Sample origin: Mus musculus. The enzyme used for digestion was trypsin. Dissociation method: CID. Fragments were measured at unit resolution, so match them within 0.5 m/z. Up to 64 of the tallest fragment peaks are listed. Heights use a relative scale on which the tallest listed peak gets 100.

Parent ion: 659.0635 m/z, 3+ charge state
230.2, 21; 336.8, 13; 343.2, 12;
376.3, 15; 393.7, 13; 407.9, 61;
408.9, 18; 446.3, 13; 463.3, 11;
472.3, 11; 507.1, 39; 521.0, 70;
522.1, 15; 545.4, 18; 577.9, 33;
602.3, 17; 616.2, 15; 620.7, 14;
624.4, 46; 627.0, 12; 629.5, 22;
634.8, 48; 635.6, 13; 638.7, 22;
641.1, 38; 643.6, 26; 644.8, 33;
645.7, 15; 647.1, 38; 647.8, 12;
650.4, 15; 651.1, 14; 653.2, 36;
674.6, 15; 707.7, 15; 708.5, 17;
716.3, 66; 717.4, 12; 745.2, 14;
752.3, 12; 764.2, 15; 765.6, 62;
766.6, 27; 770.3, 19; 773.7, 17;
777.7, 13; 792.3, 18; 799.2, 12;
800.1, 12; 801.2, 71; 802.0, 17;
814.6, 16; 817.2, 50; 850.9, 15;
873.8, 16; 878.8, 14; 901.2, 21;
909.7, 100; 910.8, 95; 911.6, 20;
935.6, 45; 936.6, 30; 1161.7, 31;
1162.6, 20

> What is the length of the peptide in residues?
Residue count: 14.

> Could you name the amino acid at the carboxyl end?
The residue is arginine (R).

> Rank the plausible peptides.
(+229.16)-IK(+229.16)NPEGGLYVAVTR (almost certain, 99%)

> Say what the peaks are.
343.2 b1, 407.9 b3(2+), 446.3 y4, 521.0 b5(2+), 545.4 y5, 577.9 b7(2+), 634.8 b8(2+), 638.7 y12(2+), 653.2 p-H2O(3+), 708.5 y6, 716.3 b9(2+), 765.6 b10(2+), 801.2 b11(2+), 814.6 b3, 817.2 y13(2+), 850.9 b12(2+), 901.2 b13(2+), 935.6 y9, 936.6 y9 M+1, 1161.7 y11, 1162.6 y11 M+1

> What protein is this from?
NADPH oxidase 2 (Cybb, Q61093), residues 160 to 173.